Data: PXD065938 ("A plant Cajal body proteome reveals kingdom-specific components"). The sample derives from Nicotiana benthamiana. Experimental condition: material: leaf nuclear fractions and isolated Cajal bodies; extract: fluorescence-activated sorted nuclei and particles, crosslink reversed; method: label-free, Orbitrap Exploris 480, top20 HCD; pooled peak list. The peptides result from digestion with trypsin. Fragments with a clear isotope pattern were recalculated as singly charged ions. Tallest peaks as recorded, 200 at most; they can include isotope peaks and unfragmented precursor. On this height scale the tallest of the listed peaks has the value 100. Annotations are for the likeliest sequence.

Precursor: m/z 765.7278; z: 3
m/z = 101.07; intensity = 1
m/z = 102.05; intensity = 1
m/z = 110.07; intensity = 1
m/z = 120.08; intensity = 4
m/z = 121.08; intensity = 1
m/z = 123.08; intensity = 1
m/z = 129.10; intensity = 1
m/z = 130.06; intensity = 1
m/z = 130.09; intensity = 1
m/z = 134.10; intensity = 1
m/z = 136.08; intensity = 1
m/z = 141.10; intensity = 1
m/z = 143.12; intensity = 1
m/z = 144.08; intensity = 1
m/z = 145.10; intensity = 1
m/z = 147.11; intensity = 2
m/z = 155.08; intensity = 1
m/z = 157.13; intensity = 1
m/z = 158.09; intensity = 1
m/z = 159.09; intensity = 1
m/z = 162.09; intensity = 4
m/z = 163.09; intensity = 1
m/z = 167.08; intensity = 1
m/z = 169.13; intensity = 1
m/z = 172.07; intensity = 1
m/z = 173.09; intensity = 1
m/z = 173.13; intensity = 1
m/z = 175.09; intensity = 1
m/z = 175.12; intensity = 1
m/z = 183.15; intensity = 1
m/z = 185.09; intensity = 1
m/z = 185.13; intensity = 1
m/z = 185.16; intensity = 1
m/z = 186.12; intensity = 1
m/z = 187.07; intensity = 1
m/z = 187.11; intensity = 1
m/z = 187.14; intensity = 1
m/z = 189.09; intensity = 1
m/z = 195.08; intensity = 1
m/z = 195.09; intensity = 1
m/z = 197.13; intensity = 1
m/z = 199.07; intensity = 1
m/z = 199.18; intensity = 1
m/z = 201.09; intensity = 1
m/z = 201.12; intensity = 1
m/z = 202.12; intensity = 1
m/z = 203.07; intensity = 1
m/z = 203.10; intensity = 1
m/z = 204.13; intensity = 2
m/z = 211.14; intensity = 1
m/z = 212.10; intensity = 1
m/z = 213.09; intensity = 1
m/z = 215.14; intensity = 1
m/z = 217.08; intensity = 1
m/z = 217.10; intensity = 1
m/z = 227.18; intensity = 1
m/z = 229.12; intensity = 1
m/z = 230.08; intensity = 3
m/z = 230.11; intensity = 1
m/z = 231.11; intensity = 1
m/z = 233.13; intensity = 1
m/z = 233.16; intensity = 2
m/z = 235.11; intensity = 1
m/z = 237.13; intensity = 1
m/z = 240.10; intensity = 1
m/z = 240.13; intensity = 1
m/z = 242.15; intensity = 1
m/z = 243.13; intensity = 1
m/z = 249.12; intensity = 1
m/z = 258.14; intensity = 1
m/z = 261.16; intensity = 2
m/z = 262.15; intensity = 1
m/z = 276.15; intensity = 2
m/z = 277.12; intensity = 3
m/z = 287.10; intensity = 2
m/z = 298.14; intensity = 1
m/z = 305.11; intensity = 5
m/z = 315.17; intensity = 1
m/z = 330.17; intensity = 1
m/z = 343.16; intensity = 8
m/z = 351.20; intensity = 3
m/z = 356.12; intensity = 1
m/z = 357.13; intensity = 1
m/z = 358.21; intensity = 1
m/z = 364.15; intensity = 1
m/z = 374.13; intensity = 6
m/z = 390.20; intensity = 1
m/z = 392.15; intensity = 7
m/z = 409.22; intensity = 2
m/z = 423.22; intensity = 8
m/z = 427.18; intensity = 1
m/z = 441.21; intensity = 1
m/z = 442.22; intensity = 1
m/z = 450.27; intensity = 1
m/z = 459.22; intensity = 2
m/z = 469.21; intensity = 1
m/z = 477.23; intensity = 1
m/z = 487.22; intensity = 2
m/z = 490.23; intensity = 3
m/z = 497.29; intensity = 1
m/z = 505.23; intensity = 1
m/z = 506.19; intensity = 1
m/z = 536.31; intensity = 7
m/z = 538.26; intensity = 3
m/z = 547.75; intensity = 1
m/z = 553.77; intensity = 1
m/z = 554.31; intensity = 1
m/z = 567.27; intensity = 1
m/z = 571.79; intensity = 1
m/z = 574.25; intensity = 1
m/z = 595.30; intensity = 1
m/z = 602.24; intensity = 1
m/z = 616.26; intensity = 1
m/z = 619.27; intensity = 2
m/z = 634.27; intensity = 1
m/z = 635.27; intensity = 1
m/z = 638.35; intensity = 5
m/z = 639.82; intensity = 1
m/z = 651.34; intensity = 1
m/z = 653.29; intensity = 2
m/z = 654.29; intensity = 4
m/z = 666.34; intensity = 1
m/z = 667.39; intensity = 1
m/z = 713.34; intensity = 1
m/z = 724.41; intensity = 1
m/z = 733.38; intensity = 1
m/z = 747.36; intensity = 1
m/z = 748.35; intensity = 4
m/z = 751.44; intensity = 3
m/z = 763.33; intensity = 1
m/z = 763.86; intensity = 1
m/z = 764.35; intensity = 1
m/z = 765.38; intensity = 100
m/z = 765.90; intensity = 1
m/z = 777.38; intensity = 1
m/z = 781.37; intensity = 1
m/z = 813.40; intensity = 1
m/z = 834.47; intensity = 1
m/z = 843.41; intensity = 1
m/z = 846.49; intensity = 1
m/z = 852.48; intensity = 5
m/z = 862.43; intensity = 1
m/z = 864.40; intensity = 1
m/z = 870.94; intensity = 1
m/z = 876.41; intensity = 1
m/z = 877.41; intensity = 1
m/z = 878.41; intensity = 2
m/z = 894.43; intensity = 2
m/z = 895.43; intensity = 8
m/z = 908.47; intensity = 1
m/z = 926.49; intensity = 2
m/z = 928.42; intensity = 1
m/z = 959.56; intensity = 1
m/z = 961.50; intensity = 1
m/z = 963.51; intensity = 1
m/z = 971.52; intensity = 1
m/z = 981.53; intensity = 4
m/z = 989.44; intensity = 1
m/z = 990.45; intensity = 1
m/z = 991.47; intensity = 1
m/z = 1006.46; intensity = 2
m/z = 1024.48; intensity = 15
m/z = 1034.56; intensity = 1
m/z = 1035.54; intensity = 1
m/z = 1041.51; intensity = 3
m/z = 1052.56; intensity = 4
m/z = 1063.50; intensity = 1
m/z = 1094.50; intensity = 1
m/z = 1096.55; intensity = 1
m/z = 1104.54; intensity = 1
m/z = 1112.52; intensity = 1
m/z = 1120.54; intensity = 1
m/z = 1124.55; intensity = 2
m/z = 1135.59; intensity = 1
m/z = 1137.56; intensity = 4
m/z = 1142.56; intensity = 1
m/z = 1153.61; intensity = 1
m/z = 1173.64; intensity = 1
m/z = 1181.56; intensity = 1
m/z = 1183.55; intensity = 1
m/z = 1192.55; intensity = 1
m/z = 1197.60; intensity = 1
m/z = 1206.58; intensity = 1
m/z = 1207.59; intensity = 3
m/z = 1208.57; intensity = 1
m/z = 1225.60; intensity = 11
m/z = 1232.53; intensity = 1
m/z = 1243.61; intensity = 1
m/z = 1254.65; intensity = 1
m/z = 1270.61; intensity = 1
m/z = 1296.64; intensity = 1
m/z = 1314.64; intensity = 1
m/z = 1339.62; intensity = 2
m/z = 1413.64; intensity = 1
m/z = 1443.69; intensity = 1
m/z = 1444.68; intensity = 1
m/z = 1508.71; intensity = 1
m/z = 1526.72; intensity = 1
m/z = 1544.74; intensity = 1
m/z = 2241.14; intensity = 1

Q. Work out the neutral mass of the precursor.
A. The expression (m/z − 1.00728) × 3 evaluates to 2294.162 Da.

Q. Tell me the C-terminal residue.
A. Lysine (K).

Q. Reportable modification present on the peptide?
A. Yes, as follows: oxidation on W8.

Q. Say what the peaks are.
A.
* 147.11 = y1
* 204.13 = y2
* 351.20 = y3
* 450.27 = y4
* 638.35 = y6
* 751.44 = y7
* 852.48 = y8
* 981.53 = y9
* 1052.56 = y10
* 1153.61 = y11
* 1254.65 = y12
* 261.16 = b2
* 497.29 = b4
* 554.31 = b5
* 667.39 = b6
* 724.41 = b7
* 926.49 = b8
* 1041.51 = b9
* 1142.56 = b10
* 571.79 = b10++
* 1243.61 = b11
* 1314.64 = b12
* 1443.69 = b13
* 1544.74 = b14
* 129.10 = y1-H2O
* 130.09 = y1-NH3
* 186.12 = y2-H2O
* 187.11 = y2-NH3
* 834.47 = y8-H2O
* 963.51 = y9-H2O
* 1034.56 = y10-H2O
* 1035.54 = y10-NH3
* 1135.59 = y11-H2O
* 777.38 = y14-H2O++
* 862.43 = y16-H2O++
* 908.47 = b8-H2O
* 1124.55 = b10-H2O
* 1225.60 = b11-H2O
* 1296.64 = b12-H2O
* 713.34 = b13-H2O++
* 1526.72 = b14-H2O
* 763.86 = b14-H2O++
* 870.94 = b16-H2O++
* 233.16 = a2
* 102.05 = immonium E
* 110.07 = immonium H
* 120.08 = immonium F
* 159.09 = immonium W
* 121.08 = immonium F 13C

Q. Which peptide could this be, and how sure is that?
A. IFVHGLGW(ox)DTTAETLTSVFGK
Match probability: 90%
Other contenders: -

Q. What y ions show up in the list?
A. y1, y2, y3, y4, y6, y7, y8, y9, y10, y11 and y12.

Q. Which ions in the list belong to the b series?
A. b2, b4, b5, b6, b7, b8, b9, b10, b11, b12, b13 and b14.

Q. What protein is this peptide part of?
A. UBP1-associated protein 2B-like (LOC104223859, A0A1U7W8Y9, Nicotiana sylvestris), residues 159 to 179 (shared; other genes: 1).